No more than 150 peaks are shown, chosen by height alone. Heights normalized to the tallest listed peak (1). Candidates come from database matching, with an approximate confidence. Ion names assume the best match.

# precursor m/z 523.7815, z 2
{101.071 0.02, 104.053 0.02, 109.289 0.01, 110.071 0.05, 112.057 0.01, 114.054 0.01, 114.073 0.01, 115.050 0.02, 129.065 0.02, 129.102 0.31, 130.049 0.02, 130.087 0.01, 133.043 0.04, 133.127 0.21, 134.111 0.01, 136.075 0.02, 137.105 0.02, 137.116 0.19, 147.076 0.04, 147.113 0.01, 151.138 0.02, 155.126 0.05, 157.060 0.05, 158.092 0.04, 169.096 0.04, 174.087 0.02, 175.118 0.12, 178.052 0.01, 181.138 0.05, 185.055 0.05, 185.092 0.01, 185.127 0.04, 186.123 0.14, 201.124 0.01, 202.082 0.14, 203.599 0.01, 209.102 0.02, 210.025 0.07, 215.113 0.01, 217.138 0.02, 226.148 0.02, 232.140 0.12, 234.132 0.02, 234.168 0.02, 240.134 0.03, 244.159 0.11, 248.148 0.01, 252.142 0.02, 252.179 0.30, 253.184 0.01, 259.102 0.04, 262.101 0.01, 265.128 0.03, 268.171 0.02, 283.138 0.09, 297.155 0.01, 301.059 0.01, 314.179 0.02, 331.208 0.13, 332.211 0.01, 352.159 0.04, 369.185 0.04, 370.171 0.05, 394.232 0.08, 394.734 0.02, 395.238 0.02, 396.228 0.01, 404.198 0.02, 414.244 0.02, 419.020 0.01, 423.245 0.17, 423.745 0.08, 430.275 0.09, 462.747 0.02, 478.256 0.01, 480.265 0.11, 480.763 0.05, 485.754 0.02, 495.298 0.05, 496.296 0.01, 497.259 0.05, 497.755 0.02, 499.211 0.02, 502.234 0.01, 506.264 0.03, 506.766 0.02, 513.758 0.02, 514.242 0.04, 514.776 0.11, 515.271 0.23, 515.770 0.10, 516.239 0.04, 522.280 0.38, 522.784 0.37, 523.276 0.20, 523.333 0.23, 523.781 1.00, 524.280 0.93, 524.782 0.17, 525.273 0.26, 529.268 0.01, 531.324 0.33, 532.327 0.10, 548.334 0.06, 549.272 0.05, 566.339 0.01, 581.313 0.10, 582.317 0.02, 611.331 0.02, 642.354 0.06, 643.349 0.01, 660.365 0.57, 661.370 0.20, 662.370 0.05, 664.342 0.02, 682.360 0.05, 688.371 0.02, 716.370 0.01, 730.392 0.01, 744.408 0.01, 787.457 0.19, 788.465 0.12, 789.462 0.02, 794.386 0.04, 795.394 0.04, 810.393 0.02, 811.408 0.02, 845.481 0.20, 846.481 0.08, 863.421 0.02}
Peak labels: 158.092 [y1-17]; 174.087 [a2]; 175.118 [y1]; 185.055 [b2-17]; 186.123 [int(GK)]; 201.124 [int(TV)]; 202.082 [b2]; 215.113 [y2-17]; 232.140 [y2]; 259.102 [b3]; 314.179 [y3-17]; 331.208 [y3]; 332.211 [y3 isotope]; 369.185 [b4-18]; 370.171 [b4-17]; 423.245 [y8^2]; 423.745 [y8^2 isotope]; 430.275 [y4]; 480.265 [y9^2]; 480.763 [y9^2 isotope]; 499.211 [b5-17]; 514.776 [parent-18^2]; 515.271 [parent-17^2]; 515.770 [parent-17^2 isotope]; 516.239 [b5]; 523.781 [parent^2]; 524.280 [parent^2 isotope]; 524.782 [parent^2 2nd isotope]; 531.324 [y5]; 532.327 [y5 isotope]; 642.354 [y6-18]; 660.365 [y6]; 661.370 [y6 isotope]; 662.370 [y6 2nd isotope]; 845.481 [y8]; 846.481 [y8 isotope]
Potential peptides:
1. SNGKETVVGR (secure, 99%)
Modified residues: none
Formula: C42H75N15O16
Precursor mass error: -3.0 ppm
Bonds covered: 9 of 9
Source protein: Cation-dependent mannose-6-phosphate receptor (M6PR, P20645)
Protein positions: 96-105
Protein's organism: Homo sapiens
Observed mass: 1045.548 Da
Order not shown by the fragments: none

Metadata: Species of origin: Homo sapiens. Recorded for this sample: extract: whole proteome; method: triplex SILAC (light/medium/heavy), basic reversed-phase fractionation, Q Exactive; silac mix: light lenalidomide 1 uM, medium lenalidomide 10 uM, heavy DMSO; fraction: 06. The proteins were cleaved with trypsin. Fragmentation mode: HCD.